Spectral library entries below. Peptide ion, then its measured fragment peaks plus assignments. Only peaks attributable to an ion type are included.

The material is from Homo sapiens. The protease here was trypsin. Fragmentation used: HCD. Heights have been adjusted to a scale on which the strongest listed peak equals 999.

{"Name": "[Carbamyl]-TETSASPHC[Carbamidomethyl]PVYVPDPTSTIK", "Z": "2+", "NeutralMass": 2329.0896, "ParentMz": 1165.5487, "mz": [110.071, 129.102, 130.086, 136.076, 147.113, 171.113, 199.108, 207.124, 213.087, 235.119, 256.093, 260.197, 268.130, 286.140, 298.097, 357.157, 360.192, 361.245, 375.151, 387.188, 395.150, 411.188, 444.172, 448.276, 482.181, 500.272, 515.210, 520.223, 549.321, 591.268, 628.367, 646.377, 754.335, 854.359, 858.458, 957.524, 986.403, 1014.395, 1210.519, 1316.710], "height": [120, 130, 121, 77, 214, 95, 122, 202, 150, 611, 183, 148, 117, 56, 106, 100, 76, 117, 134, 182, 302, 117, 184, 220, 55, 86, 121, 63, 73, 72, 102, 999, 151, 128, 562, 95, 124, 174, 88, 124], "assignment": ["imm. H", "y1-H2O", "y1-NH3", "imm. Y", "y1", "int(PT-CO)", "int(PT)", "int(PH-CO)", "int(PD)", "int(PH)", "b2-H2O", "y2", "int(PTS-H2O)", "int(PTS)", "int(HC[Carbamidomethyl])", "int(C[Carbamidomethyl]PV)", "int(PVY)", "y3", "b3", "int(PTST)", "int(PHC[Carbamidomethyl])", "int(PDPT)", "b4-H2O", "y4", "int(SPHC[Carbamidomethyl])", "int(PTSTI)", "b5-H2O", "int(C[Carbamidomethyl]PVY)", "y5", "int(PHC[Carbamidomethyl]PV)", "y6-H2O", "y6", "int(PHC[Carbamidomethyl]PVY)", "b8", "y8", "y9", "a9", "b9", "b11", "y12"]}
Confidence: very high

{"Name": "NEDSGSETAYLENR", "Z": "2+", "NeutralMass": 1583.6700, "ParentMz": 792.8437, "mz": [175.119, 216.098, 226.082, 227.066, 244.093, 289.162, 359.120, 418.204, 429.125, 446.153, 531.288, 694.352, 765.391, 866.437, 995.480, 1082.512, 1139.533, 1226.568, 1341.593], "height": [115, 431, 302, 107, 980, 339, 350, 413, 89, 141, 802, 660, 780, 999, 536, 496, 760, 949, 994], "assignment": ["y1", "a2", "b2-H2O", "b2-NH3", "b2", "y2", "b3", "y3", "b4-NH3", "b4", "y4", "y5", "y6", "y7", "y8", "y9", "y10", "y11", "y12"]}
Confidence: very high